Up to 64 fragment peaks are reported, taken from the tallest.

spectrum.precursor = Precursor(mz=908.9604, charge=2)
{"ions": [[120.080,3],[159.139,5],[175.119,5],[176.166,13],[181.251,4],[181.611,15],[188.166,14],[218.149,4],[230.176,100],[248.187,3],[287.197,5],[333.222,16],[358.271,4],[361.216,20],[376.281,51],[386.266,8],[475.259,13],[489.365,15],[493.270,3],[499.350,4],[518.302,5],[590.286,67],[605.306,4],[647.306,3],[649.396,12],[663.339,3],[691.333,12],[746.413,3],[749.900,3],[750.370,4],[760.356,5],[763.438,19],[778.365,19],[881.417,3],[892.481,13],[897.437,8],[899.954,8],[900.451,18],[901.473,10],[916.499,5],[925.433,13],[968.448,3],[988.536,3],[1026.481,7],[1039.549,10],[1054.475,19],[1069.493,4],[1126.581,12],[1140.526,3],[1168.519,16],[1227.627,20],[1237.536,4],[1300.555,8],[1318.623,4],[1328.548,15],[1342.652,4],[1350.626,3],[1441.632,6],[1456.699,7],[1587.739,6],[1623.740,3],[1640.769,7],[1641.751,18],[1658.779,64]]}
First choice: (+229.16)-MNDTSFENC(+57.02)IK(+229.16) - high
Mods: a TMT 6/10/11-plex tag on the N-terminus, carbamidomethylation on C9 and a TMT 6/10/11-plex tag on K11; Precursor mass error: +8.9 ppm; Cleavages seen: 10 of 10; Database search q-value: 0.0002; Species: Escherichia coli; Precursor neutral mass: 1815.906 Da; Residues the ladder does not order: none
Fragment annotation: imm. F at 120.080, a1 at 333.222, b1 at 361.216, y1 at 376.281, b2 at 475.259, y2 at 489.365, b3 at 590.286, y8-H2O(2+) at 605.306, y3 at 649.396, a4 at 663.339, b4 at 691.333, y4-NH3 at 746.413, a5 at 750.370, b5-H2O at 760.356, y4 at 763.438, b5 at 778.365, y5 at 892.481, a6 at 897.437, p-H2O(2+) at 899.954, p-NH3(2+) at 900.451, b6 at 925.433, a7 at 1026.481, y6 at 1039.549, b7 at 1054.475, y7 at 1126.581, a8 at 1140.526, b8 at 1168.519, y8 at 1227.627, a9 at 1300.555, b9 at 1328.548, y9 at 1342.652, b10 at 1441.632, y10 at 1456.699

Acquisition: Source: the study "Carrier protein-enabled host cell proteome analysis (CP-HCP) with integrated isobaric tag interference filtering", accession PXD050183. Sample source (organism): Escherichia coli. Sample conditions: strain: DH5-alpha; material: cell lysate digest; medium: LB broth. The proteins underwent trypsin digestion. Peptides were fragmented with HCD and the spectra were recorded on Orbitrap Fusion.